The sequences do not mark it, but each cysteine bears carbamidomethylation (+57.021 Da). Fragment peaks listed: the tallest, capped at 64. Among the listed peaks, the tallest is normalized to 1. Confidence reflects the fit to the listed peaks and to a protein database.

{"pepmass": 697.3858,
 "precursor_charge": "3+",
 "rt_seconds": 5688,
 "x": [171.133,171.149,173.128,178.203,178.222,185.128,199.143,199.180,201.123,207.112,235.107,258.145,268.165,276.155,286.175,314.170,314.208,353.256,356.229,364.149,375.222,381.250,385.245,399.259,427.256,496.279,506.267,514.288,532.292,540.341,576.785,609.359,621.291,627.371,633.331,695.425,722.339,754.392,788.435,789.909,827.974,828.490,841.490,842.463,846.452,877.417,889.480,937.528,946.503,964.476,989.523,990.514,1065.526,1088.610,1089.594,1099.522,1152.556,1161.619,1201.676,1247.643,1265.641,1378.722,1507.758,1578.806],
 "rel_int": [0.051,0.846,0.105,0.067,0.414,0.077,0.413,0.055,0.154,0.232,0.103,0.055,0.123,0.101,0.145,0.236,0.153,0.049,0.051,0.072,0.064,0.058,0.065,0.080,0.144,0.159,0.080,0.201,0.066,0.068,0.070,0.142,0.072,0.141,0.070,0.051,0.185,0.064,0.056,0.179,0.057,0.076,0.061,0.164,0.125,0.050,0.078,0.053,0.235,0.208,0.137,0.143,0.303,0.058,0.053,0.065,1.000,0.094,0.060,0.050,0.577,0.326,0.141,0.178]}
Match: VVSIIAELLSTK[GG]TDMVEK, near certain
Molecular formula: C91H160N22O31S
Calculated monoisotopic mass: 2089.1341 Da
Error: +0.7 ppm
Bonds covered: 15 of 17
Neutral mass: 2089.136 Da
Order not shown by the fragments: E17-K18
Matched peaks: a(2) (171.149), int(SI-CO) (173.128), int(IA) (185.128), b(2) (199.143), int(SI) (201.123), y(2)-H2O (258.145), b(3)-H2O (268.165), y(2) (276.155), b(3) (286.175), int(IAE) (314.170), int(SII) (314.208), y(3) (375.222), b(4)-H2O (381.250), int(SIIA) (385.245), b(4) (399.259), int(IIAE) (427.256), y(4) (506.267), y(9)(2+) (576.785), y(5) (621.291), y(10)(2+) (633.331), y(6) (722.339), y(12)(2+) (754.392), y(13)(2+) (789.909), y(14)(2+) (846.452), y(16)(2+) (946.503), y(7) (964.476), y(8) (1065.526), y(9) (1152.556), y(10)-H2O (1247.643), y(10) (1265.641), y(11) (1378.722), y(12) (1507.758), y(13) (1578.806)

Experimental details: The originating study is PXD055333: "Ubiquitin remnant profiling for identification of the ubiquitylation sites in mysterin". Species of origin: Homo sapiens. Sample conditions: strain: HEK293T; material: cells; genotype: mysterin RZ finger mutant (H4509A) overexpression; extract: K-ε-GG ubiquitin remnant peptide enrichment. enzyme=trypsin. Peptides were fragmented with HCD and the spectra were recorded on Orbitrap Fusion Lumos.